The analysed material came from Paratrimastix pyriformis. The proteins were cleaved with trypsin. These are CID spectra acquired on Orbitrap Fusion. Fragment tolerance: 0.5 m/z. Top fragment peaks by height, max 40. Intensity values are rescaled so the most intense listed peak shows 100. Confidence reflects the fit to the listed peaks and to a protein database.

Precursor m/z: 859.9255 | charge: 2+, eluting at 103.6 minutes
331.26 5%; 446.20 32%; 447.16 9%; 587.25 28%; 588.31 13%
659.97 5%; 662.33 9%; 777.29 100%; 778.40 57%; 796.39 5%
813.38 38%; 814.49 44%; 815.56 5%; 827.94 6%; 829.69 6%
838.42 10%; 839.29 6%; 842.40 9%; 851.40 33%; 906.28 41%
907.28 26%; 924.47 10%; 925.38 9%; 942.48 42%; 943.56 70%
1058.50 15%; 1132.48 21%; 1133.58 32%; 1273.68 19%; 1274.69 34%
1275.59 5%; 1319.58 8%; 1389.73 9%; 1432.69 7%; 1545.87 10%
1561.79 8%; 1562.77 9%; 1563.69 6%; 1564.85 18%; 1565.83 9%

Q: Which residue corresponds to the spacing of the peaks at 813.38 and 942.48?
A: Observed difference: 129.10. Matching residue: glutamate (E). Residue mass: 129.04.

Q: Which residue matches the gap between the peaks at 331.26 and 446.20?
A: The peaks are 114.94 apart, matching aspartate (D) with residue mass 115.03.

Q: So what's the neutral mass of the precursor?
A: 1717.836 Da = 2 × (m/z − 1.00728).

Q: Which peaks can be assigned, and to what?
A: 587.25 (y4), 813.38 (y6), 942.48 (y7), 1273.68 (y10), 331.26 (b1), 446.20 (b2), 662.33 (b4), 777.29 (b5), 906.28 (b6), 1132.48 (b8), 796.39 (y6-NH3), 924.47 (y7-H2O), 447.16 (b2 13C), 588.31 (y4 13C), 778.40 (b5 13C), 907.28 (b6 13C)

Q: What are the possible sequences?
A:
1. (+229.16)-TDSEDEPEWILR (prob. 0.99)

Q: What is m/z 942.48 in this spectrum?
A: You are looking at y7 at m/z 942.48, which corresponds to the last 7 residues (EPEWILR), charge 1+.

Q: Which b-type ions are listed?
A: b1, b2, b4, b5, b6 and b8.

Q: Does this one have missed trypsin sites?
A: Count: 0.